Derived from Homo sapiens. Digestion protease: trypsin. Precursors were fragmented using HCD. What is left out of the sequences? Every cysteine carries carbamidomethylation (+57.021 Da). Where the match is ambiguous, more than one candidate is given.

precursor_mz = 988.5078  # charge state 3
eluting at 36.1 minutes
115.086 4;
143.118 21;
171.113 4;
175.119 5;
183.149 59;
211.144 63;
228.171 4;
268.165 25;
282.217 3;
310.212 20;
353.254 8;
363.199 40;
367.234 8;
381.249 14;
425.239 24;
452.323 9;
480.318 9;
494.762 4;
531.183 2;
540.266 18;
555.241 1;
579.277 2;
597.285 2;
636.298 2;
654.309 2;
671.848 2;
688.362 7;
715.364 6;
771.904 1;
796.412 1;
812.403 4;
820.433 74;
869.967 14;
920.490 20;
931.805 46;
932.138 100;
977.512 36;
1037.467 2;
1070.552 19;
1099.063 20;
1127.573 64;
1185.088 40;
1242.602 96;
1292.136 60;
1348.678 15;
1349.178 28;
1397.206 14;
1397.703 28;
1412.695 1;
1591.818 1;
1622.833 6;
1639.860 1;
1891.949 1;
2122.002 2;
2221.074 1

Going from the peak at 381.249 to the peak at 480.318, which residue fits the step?
Taking the difference yields 99.069, in agreement with valine (V), residue mass 99.068.

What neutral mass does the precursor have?
Result 2962.502 Da; calc: (m/z − 1.00728) × 3.

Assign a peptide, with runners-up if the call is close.
GLPLVDDGGWNTVPISK[Biotin]GSRPIDTSR (prob. 90%)

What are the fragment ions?
  932.138 y24+++ isotope
  1242.602 y21++
  820.433 y13++
  1127.573 y19++
  211.144 internal-LP
  1292.136 y22++
  183.149 internal-LP-CO
  931.805 y24+++
  1185.088 y20++
  363.199 y3
  977.512 y16++
  1349.178 y23++ isotope
  1397.703 y24++ isotope
  268.165 b3
  425.239 internal-PLVD
  143.118 a2
  920.490 y15++
  1099.063 y18++
  310.212 internal-PLV
  1070.552 y17++
  540.266 internal-PLVDD
  1348.678 y23++
  869.967 y14++
  381.249 b4
  1397.206 y24++
  452.323 a5
  480.318 b5
  353.254 a4
  688.362 y6
  715.364 y11++
  1622.833 y13-NH3
  175.119 y1
  171.113 b2
  494.762 y9++
  671.848 y10++
  597.285 internal-PLVDDG
  771.904 y12++
  1412.695 y11-NH3
  1639.860 y13